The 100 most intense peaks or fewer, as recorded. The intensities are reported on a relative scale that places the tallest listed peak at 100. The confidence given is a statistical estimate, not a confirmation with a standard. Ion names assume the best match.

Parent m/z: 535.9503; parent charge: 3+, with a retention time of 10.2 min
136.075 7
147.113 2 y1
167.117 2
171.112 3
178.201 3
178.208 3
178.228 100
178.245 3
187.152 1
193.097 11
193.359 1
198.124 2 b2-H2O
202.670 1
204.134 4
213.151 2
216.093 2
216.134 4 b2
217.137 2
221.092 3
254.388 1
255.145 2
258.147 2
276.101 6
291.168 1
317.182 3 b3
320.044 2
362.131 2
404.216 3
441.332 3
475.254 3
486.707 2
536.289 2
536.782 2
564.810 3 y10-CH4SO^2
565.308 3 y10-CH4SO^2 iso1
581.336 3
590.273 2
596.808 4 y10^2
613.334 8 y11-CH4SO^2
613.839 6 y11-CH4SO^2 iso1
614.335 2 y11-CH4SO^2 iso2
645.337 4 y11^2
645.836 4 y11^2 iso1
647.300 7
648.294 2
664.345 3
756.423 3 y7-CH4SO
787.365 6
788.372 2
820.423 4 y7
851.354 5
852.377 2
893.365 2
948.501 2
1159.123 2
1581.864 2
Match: SKTPPM(ox)KPQTSM(ox)LK (high)
Observed mass: 1604.829 Da
Stretches of unproven order: S1-K2, P5-K7, P8-L13

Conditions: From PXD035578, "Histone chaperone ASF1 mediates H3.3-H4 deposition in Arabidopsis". The specimen is from Arabidopsis thaliana. The sample: strain: Col-0; method: IP-MS, 140 min gradient, Orbitrap. Peptides were generated by digestion with trypsin. Method used for fragmentation: HCD.